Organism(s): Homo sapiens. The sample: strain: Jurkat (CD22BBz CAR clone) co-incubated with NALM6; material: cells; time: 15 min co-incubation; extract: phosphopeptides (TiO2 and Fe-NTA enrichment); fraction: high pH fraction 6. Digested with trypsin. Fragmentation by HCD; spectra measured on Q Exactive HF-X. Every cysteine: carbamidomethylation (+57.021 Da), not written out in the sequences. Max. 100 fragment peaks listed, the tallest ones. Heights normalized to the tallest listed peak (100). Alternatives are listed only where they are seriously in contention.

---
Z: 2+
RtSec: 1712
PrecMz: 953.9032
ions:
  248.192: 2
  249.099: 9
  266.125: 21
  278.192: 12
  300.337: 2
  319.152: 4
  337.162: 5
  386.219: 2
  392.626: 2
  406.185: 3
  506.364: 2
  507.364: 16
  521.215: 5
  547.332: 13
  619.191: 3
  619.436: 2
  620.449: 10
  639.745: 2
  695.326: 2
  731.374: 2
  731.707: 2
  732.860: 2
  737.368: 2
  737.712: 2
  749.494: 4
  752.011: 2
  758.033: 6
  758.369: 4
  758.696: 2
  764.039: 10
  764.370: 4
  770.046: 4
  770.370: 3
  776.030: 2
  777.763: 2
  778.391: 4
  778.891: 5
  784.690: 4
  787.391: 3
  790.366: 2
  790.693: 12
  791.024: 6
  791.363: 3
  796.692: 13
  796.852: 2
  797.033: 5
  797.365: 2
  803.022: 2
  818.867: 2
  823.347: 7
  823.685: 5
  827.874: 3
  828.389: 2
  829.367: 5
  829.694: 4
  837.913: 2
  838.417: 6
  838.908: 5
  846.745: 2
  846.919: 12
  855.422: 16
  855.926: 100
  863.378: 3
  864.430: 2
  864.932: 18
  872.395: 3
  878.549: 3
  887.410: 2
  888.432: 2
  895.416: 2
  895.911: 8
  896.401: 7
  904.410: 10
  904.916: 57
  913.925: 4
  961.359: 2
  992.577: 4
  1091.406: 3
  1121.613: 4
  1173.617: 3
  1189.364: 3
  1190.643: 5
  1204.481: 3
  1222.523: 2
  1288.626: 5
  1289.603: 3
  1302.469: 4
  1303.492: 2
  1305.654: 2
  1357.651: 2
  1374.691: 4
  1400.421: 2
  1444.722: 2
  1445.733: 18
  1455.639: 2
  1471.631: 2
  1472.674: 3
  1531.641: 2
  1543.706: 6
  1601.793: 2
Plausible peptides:
1) HQAS[+79.9663]DS[+79.9663]ENEELPK[+4.0251]PR[+6.0201] [99%]
Elemental formula: C65[13C]6H111[2H]4N23O34P2 | Calculated monoisotopic mass: 1905.7904 Da | Precursor error: +0.7 ppm | Matched intensity: 31% | Cleavages seen: 9 of 14 | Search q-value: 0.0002 | Organism: Homo sapiens | Order taken from the database: H1-Q2, S4-D5, N8-E9, P12-K13, P14-R15
Peak assignments:
b2-NH3: 249.099
b2: 266.125
y2: 278.192
b3-H2O: 319.152
b3: 337.162
b4-H3PO4: 406.185
y4: 507.364
b5-H3PO4: 521.215
b5: 619.191
y5: 620.449
y6: 749.494
precursor-H3PO4(2+): 904.916
y8: 992.577
y9: 1121.613
b10-H3PO4: 1189.364
y10-H3PO4: 1190.643
y10: 1288.626
b11-H3PO4: 1302.469
y11-H3PO4: 1305.654
b11: 1400.421
y12-H3PO4: 1472.674
b13-H3PO4: 1531.641
y13-H3PO4: 1543.706